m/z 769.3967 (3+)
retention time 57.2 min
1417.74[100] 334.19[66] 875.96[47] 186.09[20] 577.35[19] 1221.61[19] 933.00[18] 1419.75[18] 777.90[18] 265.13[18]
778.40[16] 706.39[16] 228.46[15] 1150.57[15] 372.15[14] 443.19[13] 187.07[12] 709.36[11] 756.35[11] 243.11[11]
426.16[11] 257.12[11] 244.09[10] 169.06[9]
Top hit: ADGQAIPVHPVAESEVEAFLAR
Posterior probability: 99%
Alternatives: none found
PTMs: none; Precursor error: -0.9 ppm; Matched intensity: 79%; Backbone bonds with an ion: 11 of 21; Protein match: Leucyl aminopeptidase (CCNA_03032, A0A0H3CDR6); Location: 12-33
Identified fragments: b2-H2O+ = 169.06, internal GQ = 186.09, b2+ = 187.07, b3+ = 244.09, internal GQA = 257.12, internal PVH = 334.19, b4+ = 372.15, b5-NH3+ = 426.16, b5+ = 443.19, y5+ = 577.35, y6+ = 706.39, y13++ = 709.36, y14++ = 777.90, y16++ = 875.96, y10+ = 1150.57, y11+ = 1221.61, y13+ = 1417.74

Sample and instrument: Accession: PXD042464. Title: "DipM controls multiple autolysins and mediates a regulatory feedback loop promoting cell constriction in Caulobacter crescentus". Sampled organism(s): Caulobacter vibrioides. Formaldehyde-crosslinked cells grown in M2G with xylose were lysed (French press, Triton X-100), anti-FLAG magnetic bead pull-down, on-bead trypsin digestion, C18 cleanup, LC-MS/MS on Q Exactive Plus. Conditions of this sample: strain: NA1000 derivative; material: cells; extract: anti-FLAG co-immunoprecipitation after formaldehyde crosslinking. Protein cleavage by trypsin. Run on Q Exactive Plus, fragmented with HCD.